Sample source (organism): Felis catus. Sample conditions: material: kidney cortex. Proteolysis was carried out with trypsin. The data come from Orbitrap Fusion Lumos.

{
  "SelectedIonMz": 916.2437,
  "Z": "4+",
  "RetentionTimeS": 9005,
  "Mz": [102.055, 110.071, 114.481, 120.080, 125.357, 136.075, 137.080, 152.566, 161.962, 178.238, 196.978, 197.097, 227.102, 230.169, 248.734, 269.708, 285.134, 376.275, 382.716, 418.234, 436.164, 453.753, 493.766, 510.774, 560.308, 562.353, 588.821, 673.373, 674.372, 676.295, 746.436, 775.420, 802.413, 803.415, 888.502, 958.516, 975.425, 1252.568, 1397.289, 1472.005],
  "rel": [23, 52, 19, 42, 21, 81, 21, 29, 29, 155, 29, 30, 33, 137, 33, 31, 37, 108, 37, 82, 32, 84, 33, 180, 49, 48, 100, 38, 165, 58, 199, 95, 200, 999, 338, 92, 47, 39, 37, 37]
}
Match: [TMT6plex]-VHSPNAANVGLALVSGYNLFHEAIPDPSWK[TMT6plex]
Estimated confidence: 90%
Molecular formula: C163[13C]8H259N41[15N]2O46 | Calculated monoisotopic mass: 3660.9458 Da | Matched intensity: 34% | Cleavages seen: 10 of 29 | Source protein: D-amino-acid oxidase (DAO, A0ABI8ACL7) | Location: 79-108 | Precursor neutral mass: 3660.946 Da | Stretches of unproven order: V1-N5, L11-I24, P25-D26, P27-S28
Interpreted peaks:
376.275	y1
562.353	y2
746.436	y4
958.516	y6
382.716	b5²⁺
418.234	b6²⁺
453.753	b7²⁺
510.774	b8²⁺
560.308	b9²⁺
588.821	b10²⁺
102.055	imm(E)
110.071	imm(H)
120.080	imm(F)
136.075	imm(Y)
230.169	intact tag
137.080	imm(Y) 13C